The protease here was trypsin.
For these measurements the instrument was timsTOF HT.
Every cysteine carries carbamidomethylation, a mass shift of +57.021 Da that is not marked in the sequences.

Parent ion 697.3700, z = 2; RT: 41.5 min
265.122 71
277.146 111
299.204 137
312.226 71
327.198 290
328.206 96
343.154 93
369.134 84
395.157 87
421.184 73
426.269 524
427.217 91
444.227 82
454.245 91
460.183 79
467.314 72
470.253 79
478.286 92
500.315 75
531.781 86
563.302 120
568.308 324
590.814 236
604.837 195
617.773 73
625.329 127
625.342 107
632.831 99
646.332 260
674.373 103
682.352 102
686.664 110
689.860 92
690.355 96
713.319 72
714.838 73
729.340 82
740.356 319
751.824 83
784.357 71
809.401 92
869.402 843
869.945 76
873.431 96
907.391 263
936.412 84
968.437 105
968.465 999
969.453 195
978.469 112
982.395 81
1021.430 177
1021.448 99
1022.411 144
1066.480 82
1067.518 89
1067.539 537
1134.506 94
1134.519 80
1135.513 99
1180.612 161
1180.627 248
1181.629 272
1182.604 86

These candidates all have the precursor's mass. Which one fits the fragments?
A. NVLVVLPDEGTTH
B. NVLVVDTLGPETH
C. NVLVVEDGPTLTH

C
Matched b and y ions by option: 7 for A, 7 for B and 10 for C.

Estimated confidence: near certain
Matched peaks: {"y9": 968.465, "y8": 869.402, "y10": 1067.539, "b4": 426.269, "y5": 568.308, "y7": 740.356, "b3": 327.198, "y11 isotope": 1181.629, "y11": 1180.627, "y11++": 590.814, "a3": 299.204, "y6": 625.329, "b8-NH3": 809.401, "int VLV": 312.226}